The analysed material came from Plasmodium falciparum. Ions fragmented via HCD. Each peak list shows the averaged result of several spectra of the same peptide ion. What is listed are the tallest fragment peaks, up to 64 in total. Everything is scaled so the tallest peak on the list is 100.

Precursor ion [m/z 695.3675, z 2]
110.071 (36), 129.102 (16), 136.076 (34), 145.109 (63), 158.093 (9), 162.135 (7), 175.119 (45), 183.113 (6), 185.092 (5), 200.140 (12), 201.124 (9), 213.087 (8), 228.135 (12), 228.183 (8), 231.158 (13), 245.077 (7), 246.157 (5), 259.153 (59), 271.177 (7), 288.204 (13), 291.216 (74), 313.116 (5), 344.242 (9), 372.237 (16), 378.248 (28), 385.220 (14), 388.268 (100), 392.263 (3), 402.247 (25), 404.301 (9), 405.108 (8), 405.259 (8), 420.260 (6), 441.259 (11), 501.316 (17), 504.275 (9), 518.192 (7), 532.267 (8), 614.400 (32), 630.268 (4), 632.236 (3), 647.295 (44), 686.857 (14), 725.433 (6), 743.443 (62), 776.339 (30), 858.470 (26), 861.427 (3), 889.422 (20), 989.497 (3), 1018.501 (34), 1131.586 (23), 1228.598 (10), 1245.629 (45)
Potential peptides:
#1 (+144.10)-NLC(+57.02)DELVNIR (99%)
Theoretical neutral mass: 1388.7204 Da | Bonds covered: 9 of 9
Ions assigned:
145.109 whole tag
743.443 y6
259.153 b1
175.119 y1
647.295 b4
1018.501 y8
614.400 y5
776.339 b5
858.470 y7
402.247 y3
1131.586 y9
889.422 b6
501.316 y4
372.237 b2
385.220 y3-17
686.857 parent-17^2+
231.158 a1
288.204 y2
200.140 internal NI-28
228.135 internal NI
158.093 y1-17
504.275 a3
344.242 a2
405.108 internal C(+57.02)DE
532.267 b3
245.077 internal DE
518.192 internal LC(+57.02)DE
271.177 y2-17
725.433 y6-18
630.268 b4-17
861.427 a6